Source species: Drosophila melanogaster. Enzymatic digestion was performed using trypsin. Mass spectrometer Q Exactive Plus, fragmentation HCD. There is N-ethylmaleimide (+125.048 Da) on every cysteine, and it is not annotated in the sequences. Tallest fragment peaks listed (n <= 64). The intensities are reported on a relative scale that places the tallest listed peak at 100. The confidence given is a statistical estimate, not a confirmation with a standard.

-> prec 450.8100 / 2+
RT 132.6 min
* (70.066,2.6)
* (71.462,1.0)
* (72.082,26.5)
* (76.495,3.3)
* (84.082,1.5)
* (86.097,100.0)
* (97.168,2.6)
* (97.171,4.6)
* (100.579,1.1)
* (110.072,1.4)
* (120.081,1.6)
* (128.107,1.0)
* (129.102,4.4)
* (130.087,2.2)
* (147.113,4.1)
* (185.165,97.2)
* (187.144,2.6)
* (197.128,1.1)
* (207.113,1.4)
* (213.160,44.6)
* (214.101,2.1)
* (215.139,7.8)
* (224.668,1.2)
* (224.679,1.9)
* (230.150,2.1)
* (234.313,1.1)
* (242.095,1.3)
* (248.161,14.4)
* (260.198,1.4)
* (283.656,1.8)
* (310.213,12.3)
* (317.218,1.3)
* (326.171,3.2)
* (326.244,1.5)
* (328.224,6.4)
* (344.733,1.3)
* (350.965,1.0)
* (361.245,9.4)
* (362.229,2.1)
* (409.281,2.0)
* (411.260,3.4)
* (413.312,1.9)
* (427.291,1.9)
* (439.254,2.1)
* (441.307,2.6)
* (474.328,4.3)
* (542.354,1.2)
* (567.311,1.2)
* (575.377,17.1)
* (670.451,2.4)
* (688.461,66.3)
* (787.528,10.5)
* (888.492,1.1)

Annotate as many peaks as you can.
72.082 -> V immonium; 84.082 -> K-NH3 immonium; 86.097 -> L/I immonium; 129.102 -> y1-H2O; 130.087 -> y1-NH3; 147.113 -> y1; 185.165 -> a2; 187.144 -> internal-IT-CO; 197.128 -> internal-IT-H2O; 213.160 -> b2; 215.139 -> internal-IT; 230.150 -> y2-H2O; 248.161 -> y2; 310.213 -> internal-ITI-H2O; 326.244 -> b3; 328.224 -> internal-ITI; 344.733 -> y6^2; 361.245 -> y3; 409.281 -> b4-H2O; 427.291 -> b4; 441.307 -> internal-ITII; 474.328 -> y4; 575.377 -> y5; 670.451 -> y6-H2O; 688.461 -> y6; 787.528 -> y7

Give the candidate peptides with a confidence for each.
LVITIITK (very high, 99%)

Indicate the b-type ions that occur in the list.
b2, b3 and b4.

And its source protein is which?
Importin-9 (Ipo9, Q9VGP4), residues 757 to 764 (shared; other genes: 1).

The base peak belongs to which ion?
Identity of m/z 86.097: L/I immonium - the immonium ion of leucine or isoleucine.

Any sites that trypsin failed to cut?
Missed cleavages: none.